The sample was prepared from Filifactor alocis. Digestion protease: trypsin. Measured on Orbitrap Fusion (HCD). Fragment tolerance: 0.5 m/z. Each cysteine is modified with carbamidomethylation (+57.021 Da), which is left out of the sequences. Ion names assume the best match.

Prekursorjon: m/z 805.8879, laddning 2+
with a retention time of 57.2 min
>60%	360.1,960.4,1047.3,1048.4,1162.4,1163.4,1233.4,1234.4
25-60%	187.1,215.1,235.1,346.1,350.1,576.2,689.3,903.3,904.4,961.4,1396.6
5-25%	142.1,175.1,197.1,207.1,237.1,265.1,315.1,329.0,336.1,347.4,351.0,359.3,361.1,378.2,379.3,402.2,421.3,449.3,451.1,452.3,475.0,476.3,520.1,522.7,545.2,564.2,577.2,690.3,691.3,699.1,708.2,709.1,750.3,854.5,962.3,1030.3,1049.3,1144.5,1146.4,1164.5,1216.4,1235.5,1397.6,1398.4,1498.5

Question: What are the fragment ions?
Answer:
y1 +R 175.1
y3 +GN 346.1
y4 +E 475.0
y5 +T 576.2
y6 +I 689.3
y8 +VD 903.3
y9 +G 960.4
y10 +S 1047.3
y11 +D 1162.4
y12 +A 1233.4
y13 +Y 1396.6
y13^2 699.1
b2 +IT 215.1
b3 +Y 378.2
b4 +A 449.3
b5 +D 564.2
b7 +SG 708.2
y3-17 329.0
y10-17 1030.3
y11-18 1144.5
y12-17 1216.4
b2-18 197.1
b3-18 360.1
a2 187.1
a3 350.1
a4 421.3
b3-18 iso1 361.1
y5 iso1 577.2
y9 iso1 961.4
y10 iso1 1048.4
y12 iso1 1234.4
y13 iso1 1397.6

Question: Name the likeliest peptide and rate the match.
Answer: ITYADSGVDITEGNR (confidence 99%)

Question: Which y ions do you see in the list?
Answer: y1, y3, y4, y5, y6, y8, y9, y10, y11, y12 and y13.

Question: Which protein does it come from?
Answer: Phosphoribosylformylglycinamidine cyclo-ligase (purM, D6GSD9), residues 4 to 18.

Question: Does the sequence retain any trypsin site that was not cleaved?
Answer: It has none.

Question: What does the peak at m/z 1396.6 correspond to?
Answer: The signal at m/z 1396.6 is annotated y13: the last 13 residues (YADSGVDITEGNR), charge 1+.